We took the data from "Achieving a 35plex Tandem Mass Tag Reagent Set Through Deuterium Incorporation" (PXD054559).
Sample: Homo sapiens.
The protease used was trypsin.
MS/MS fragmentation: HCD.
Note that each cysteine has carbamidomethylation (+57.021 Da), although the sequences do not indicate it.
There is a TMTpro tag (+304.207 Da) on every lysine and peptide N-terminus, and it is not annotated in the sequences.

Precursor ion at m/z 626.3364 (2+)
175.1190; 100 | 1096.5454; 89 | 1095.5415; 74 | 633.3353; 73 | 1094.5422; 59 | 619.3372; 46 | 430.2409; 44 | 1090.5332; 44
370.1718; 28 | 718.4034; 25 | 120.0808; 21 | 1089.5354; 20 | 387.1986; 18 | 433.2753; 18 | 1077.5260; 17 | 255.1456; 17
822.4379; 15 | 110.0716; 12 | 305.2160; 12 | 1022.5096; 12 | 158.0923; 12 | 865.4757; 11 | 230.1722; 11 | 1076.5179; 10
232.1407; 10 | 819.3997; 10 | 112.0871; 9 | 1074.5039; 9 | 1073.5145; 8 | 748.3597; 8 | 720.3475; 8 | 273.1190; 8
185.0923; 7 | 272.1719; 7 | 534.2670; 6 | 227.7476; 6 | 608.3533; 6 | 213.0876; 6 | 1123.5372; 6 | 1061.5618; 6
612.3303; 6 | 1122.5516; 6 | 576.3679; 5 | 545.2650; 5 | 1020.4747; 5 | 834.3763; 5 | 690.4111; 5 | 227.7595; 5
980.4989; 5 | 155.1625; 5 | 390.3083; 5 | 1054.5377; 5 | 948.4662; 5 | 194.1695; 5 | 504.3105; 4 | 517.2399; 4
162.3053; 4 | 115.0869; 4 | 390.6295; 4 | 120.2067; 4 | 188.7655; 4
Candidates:
#1 QADVFPDR: confident, 99%
Mods: only the fixed ones; Intensity explained: 41%; Backbone bonds with an ion: 6 of 7; Observed mass: 1250.658 Da; Stretches of unproven order: P6-D7
Peak annotations:
175.1190; 100 y1 | 1096.5454; 89 ? | 1095.5415; 74 ? | 633.3353; 73 y5 | 1094.5422; 59 ? | 619.3372; 46 b3 | 430.2409; 44 ? | 1090.5332; 44 ?
370.1718; 28 y3-NH3 | 718.4034; 25 b4 | 120.0808; 21 imm(F) | 1089.5354; 20 ? | 387.1986; 18 y3 | 433.2753; 18 b1 | 1077.5260; 17 ? | 255.1456; 17 ?
822.4379; 15 ? | 110.0716; 12 ? | 305.2160; 12 whole tag | 1022.5096; 12 ? | 158.0923; 12 y1-NH3 | 865.4757; 11 b5 | 230.1722; 11 ? | 1076.5179; 10 ?
232.1407; 10 ? | 819.3997; 10 y7 | 112.0871; 9 imm(R-NH3) | 1074.5039; 9 ? | 1073.5145; 8 ? | 748.3597; 8 y6 | 720.3475; 8 ? | 273.1190; 8 y2-NH3
185.0923; 7 ? | 272.1719; 7 ? | 534.2670; 6 y4 | 227.7476; 6 ? | 608.3533; 6 ? | 213.0876; 6 ? | 1123.5372; 6 ? | 1061.5618; 6 ?
612.3303; 6 ? | 1122.5516; 6 ? | 576.3679; 5 ? | 545.2650; 5 ? | 1020.4747; 5 ? | 834.3763; 5 ? | 690.4111; 5 a4 | 227.7595; 5 ?
980.4989; 5 ? | 155.1625; 5 ? | 390.3083; 5 ? | 1054.5377; 5 ? | 948.4662; 5 ? | 194.1695; 5 ? | 504.3105; 4 b2 | 517.2399; 4 y4-NH3
162.3053; 4 ? | 115.0869; 4 ? | 390.6295; 4 ? | 120.2067; 4 ? | 188.7655; 4 ?